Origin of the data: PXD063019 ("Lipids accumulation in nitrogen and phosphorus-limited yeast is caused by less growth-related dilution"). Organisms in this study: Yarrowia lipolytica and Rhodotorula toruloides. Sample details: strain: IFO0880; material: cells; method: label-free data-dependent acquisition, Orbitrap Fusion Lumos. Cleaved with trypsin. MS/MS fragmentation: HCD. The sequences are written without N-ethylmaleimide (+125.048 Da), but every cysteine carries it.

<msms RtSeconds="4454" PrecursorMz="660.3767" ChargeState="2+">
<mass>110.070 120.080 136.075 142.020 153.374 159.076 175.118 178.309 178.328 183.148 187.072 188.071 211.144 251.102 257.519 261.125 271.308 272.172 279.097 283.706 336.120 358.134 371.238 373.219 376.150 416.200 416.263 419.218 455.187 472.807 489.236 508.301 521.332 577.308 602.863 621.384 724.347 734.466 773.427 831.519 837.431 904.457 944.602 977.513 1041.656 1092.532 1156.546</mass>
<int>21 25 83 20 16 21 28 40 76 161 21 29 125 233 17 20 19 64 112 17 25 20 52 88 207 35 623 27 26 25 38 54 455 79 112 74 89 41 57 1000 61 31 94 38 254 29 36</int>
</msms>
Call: DYPLPLLHVPR (very strong)
PTMs: none | Chemical formula: C63H98N16O15 | Matched intensity: 80% | Cleavages seen: 10 of 10 | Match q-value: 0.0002 | Measured neutral mass: 1318.739 Da | Order not shown by the fragments: none
Peak labels: immonium H 110.070 | immonium Y 136.075 | y1 175.118 | internal PL-CO 183.148 | internal PL 211.144 | a2 251.102 | internal YP 261.125 | y2 272.172 | b2 279.097 | y3 371.238 | b3 376.150 | y7^2 416.263 | y8^2 472.807 | b4 489.236 | y4 508.301 | y9^2 521.332 | y10^2 602.863 | y5 621.384 | y6 734.466 | y7 831.519 | y8 944.602 | y9 1041.656
Probably co-isolated: YDGFLM[Oxidation]GFPTR (2+), giving b3 336.120 | y3 373.219 | y5 577.308 | y6 724.347 | y7 837.431 | y10 1156.546